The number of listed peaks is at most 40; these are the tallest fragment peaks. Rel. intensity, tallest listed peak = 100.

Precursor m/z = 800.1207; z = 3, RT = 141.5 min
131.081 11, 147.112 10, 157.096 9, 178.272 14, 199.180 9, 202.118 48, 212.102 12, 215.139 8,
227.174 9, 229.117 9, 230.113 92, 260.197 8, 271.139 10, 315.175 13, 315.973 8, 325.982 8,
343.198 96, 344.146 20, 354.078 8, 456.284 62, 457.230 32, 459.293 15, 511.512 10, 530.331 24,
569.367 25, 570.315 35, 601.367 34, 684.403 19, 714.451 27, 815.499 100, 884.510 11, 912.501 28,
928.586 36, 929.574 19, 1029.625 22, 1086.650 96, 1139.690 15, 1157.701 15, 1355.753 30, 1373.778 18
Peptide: (cam)-TAIIIDDIIDTAGTITLAAQALK
Certainty: moderate
Ions assigned: 131.08 a1; 147.11 y1; 199.18 int. II-CO; 202.12 a2; 212.10 b2-H2O; 215.14 int. TI; 227.17 int. II; 229.12 int. ID; 230.11 b2; 260.20 y2; 271.14 int. AAQ; 343.20 b3; 344.15 int. IDD; 456.28 b4; 457.23 int. IIDD; 459.29 y4; 530.33 y5; 569.37 b5; 601.37 y6; 684.40 b6; 714.45 y7; 815.50 y8; 884.51 a8; 912.50 b8; 928.59 y9; 1029.63 y10; 1086.65 y11; 1139.69 y12-H2O; 1157.70 y12; 1355.75 y14-H2O; 1373.78 y14

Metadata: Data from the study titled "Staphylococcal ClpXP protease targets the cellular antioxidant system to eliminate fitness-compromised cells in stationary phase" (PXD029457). Sample organism: Staphylococcus aureus. Digested with trypsin. What were the spectra measured on? Orbitrap Fusion Lumos.